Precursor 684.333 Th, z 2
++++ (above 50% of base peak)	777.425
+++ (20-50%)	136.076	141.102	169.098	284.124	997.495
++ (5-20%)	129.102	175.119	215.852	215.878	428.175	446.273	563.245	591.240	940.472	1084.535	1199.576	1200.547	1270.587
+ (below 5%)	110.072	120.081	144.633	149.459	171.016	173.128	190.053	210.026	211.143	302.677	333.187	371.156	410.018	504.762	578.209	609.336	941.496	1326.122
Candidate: PADSGYPAYLASR
Probability: 99%
Modifications: none | Chemical formula: C61H90N16O20 | Calculated mass: 1366.6517 Da | Protein match: V-type proton ATPase catalytic subunit A (LOC100842214, I1GVU2) | Organism: Brachypodium distachyon | Observed mass: 1366.651 Da | Specificity: one end was not made by the enzyme | Residues whose order the peaks leave open: P7-A8, A11-S12
Fragment assignments:
Imm-Y: 136.076
a2: 141.102
b2: 169.098
y1: 175.119
b3: 284.124
y3: 333.187
b4: 371.156
b5: 428.175
y4: 446.273
a6: 563.245
b6: 591.240
y5: 609.336
y7: 777.425
y8: 940.472
y9: 997.495
y10: 1084.535
y11: 1199.576
y12: 1270.587

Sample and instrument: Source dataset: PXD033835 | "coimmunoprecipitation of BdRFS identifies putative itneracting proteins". organism=Brachypodium distachyon. The proteins underwent trypsin digestion. The peptides were measured on Q Exactive HF. Note that fragments of known charge are reported as if singly charged.